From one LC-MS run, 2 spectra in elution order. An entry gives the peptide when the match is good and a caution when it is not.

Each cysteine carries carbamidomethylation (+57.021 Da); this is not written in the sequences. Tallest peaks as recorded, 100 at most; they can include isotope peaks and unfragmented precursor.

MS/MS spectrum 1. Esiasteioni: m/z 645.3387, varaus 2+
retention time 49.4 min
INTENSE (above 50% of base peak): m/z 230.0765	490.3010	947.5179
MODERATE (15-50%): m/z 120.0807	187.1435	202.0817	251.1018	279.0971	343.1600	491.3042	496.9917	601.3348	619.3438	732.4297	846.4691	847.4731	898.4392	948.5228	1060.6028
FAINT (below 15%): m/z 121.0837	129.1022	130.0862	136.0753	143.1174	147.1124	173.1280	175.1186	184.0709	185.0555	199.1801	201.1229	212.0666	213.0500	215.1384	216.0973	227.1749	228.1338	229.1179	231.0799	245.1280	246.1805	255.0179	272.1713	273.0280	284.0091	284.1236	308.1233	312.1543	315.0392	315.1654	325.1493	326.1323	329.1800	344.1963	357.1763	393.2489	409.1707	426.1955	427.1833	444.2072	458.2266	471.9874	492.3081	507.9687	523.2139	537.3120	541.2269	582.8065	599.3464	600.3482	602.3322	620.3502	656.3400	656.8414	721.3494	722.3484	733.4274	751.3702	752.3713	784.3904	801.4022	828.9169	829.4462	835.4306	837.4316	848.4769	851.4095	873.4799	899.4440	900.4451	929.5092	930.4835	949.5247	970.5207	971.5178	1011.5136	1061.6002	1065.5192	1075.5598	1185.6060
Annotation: 147.1124 -> y1 +K, 246.1805 -> y2 +V, 393.2489 -> y3 +F, 490.3010 -> y4 +P, 619.3438 -> y5 +E, 732.4297 -> y6 +L, 846.4691 -> y7 +N, 947.5179 -> y8 +T, 1060.6028 -> y9 +L, 230.0765 -> b2 +NN[Deamidated], 343.1600 -> b3 +L, 444.2072 -> b4 +T, 129.1022 -> y1-H2O, 130.0862 -> y1-NH3, 601.3348 -> y5-H2O, 829.4462 -> y7-NH3, 929.5092 -> y8-H2O, 930.4835 -> y8-NH3, 212.0666 -> b2-H2O, 213.0500 -> b2-NH3, 325.1493 -> b3-H2O, 326.1323 -> b3-NH3, 426.1955 -> b4-H2O, 427.1833 -> b4-NH3, 541.2269 -> b5-NH3, 202.0817 -> a2, 315.1654 -> a3, 187.1435 -> internal LT-CO, 201.1229 -> internal N[Deamidated]L-CO, 215.1384 -> internal LT, 216.0973 -> internal TN, 228.1338 -> internal NL, 229.1179 -> internal N[Deamidated]L, 245.1280 -> internal PF, 329.1800 -> internal LTN, 344.1963 -> internal PFV, 357.1763 -> internal NLE, 458.2266 -> internal TNLE, 120.0807 -> immonium F, 121.0837 -> immonium F M+1, 231.0799 -> b2 M+1, 491.3042 -> y4 M+1, 492.3081 -> y4 M+2, 620.3502 -> y5 M+1, 733.4274 -> y6 M+1, 847.4731 -> y7 M+1, 848.4769 -> y7 M+2, 948.5228 -> y8 M+1, 949.5247 -> y8 M+2, 1061.6002 -> y9 M+1
Interpretation: NN[Deamidated]LTNLEPFVK
Match confidence: low, 55%
Next best: N[Deamidated]NLTNLEPFVK (low, 45%)
Neutral mass: 1288.663 Da

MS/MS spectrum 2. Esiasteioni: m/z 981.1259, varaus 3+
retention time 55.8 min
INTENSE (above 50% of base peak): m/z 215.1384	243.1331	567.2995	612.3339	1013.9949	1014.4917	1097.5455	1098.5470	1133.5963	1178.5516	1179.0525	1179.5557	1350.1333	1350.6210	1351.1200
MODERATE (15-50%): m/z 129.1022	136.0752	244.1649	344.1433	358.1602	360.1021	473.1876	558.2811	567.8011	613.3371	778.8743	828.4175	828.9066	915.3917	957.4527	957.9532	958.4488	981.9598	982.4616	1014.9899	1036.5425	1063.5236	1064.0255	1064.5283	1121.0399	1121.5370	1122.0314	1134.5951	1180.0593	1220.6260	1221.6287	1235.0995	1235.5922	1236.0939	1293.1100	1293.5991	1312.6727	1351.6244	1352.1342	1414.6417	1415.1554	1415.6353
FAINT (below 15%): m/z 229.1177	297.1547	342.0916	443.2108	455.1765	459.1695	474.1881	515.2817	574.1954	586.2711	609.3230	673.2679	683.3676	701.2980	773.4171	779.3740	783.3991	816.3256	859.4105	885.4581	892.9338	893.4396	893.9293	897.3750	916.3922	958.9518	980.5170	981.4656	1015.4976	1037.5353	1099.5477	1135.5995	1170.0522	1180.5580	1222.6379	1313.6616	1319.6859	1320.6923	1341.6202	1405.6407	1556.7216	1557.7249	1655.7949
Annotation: 244.1649 -> y2 +PK, 515.2817 -> y5 +PSS, 612.3339 -> y6 +P, 683.3676 -> y7 +A, 885.4581 -> y9 +TT, 1097.5455 -> y11 +PD, 1312.6727 -> y13 +SK, 778.8743 -> y15++ +ED, 1655.7949 -> y16 +V, 828.4175 -> y16++, 892.9338 -> y17++ +E, 957.4527 -> y18++ +E, 1013.9949 -> y19++ +I, 1063.5236 -> y20++ +V, 1121.0399 -> y21++ +D, 1178.5516 -> y22++ +D, 1235.0995 -> y23++ +L, 1350.1333 -> y25++ +DD, 1414.6417 -> y26++ +E, 243.1331 -> b2 +IE, 358.1602 -> b3 +D, 473.1876 -> b4 +D, 586.2711 -> b5 +L, 701.2980 -> b6 +D, 816.3256 -> b7 +D, 915.3917 -> b8 +V, 129.1022 -> y1-H2O, 1170.0522 -> y22-NH3++, 1341.6202 -> y25-NH3++, 1405.6407 -> y26-H2O++, 455.1765 -> b4-H2O, 897.3750 -> b8-H2O, 215.1384 -> a2, 229.1177 -> internal DL, 342.0916 -> internal EDD-H2O, 344.1433 -> internal DDL, 360.1021 -> internal EDD, 443.2108 -> internal LDDV, 459.1695 -> internal DDLD, 474.1881 -> b4 M+1, 613.3371 -> y6 M+1, 779.3740 -> y15++ M+1, 893.4396 -> y17++ M+1, 916.3922 -> b8 M+1, 957.9532 -> y18++ M+1, 958.4488 -> y18++ M+2, 958.9518 -> y18++ M+3, 1014.4917 -> y19++ M+1, 1014.9899 -> y19++ M+2, 1015.4976 -> y19++ M+3, 1064.0255 -> y20++ M+1, 1064.5283 -> y20++ M+2, 1098.5470 -> y11 M+1, 1099.5477 -> y11 M+2, 1121.5370 -> y21++ M+1, 1122.0314 -> y21++ M+2, 1179.0525 -> y22++ M+1, 1179.5557 -> y22++ M+2, 1180.0593 -> y22++ M+3, 1235.5922 -> y23++ M+1, 1236.0939 -> y23++ M+2, 1415.1554 -> y26++ M+1
Interpretation: IEDDLDDVIEEVEDSKPDTTAPPSSPK
Match confidence: very high, 99%
Intensity explained: 65%
Bonds covered: 19 of 26
Neutral mass: 2940.356 Da

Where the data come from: Sample origin: Homo sapiens. Acquired with HCD fragmentation.